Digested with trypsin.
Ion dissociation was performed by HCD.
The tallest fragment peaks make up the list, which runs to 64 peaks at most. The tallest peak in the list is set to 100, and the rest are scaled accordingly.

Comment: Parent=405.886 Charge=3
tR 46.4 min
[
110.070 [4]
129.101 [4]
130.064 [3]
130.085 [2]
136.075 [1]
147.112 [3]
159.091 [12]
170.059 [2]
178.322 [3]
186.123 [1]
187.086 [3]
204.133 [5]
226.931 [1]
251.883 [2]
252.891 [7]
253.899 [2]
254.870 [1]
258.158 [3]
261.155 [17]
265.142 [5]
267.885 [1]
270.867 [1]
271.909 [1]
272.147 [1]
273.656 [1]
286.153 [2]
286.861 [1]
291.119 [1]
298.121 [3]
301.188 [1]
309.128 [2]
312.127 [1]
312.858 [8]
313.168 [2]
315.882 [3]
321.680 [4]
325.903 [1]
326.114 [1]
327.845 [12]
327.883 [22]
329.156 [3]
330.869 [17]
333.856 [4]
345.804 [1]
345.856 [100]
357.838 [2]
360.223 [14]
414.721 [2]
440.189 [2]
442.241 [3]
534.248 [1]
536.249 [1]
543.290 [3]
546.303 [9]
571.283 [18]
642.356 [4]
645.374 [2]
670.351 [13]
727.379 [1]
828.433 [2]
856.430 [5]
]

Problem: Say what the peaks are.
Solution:
ion	m/z
y(1)	147.112
y(2)	204.133
y(3)	261.155
y(4)	360.223
y(5)	546.303
y(5)++	273.656
y(6)	645.374
b(3)	329.156
b(4)	442.241
b(5)	571.283
b(6)	670.351
b(7)	856.430
y(1)-H2O	129.101
y(1)-NH3	130.085
y(2)-H2O	186.123
y(5)-NH3++	265.142
b(3)-NH3	312.127
a(5)	543.290
a(6)	642.356
a(7)	828.433
imm(W)	159.091

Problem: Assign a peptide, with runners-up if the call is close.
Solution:
1. GDRIEVWVGGK: 0.99

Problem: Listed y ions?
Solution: y1, y2, y3, y4, y5 and y6.